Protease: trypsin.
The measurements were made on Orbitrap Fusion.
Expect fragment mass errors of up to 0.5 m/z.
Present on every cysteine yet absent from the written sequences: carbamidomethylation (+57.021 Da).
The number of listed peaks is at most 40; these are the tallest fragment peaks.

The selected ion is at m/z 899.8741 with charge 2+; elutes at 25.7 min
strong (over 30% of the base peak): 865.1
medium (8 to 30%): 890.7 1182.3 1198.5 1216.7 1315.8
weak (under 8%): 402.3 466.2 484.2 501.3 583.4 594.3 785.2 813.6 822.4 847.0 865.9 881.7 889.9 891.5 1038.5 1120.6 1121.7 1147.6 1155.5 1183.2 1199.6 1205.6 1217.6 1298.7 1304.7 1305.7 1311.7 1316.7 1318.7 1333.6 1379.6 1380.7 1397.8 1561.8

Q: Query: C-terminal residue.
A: Residue: arginine (R).

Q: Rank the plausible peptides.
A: TEADAICSEDIQMCR
Confidence: 0.99
Other candidates: none in contention

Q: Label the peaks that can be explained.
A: 466.2 (y(3)); 583.4 (b(6)-H2O); 594.3 (y(4)); 822.4 (y(6)); 890.7 (parent-H2O++); 1038.5 (y(8)); 1198.5 (y(9)); 1199.6 (y(9) isotope); 1205.6 (b(11)); 1311.7 (y(10)); 1315.8 (b(12)-H2O); 1333.6 (b(12))

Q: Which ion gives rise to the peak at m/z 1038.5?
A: Assignment for m/z 1038.5: y(8), i.e. the last 8 residues (SEDIQMCR), charge 1+.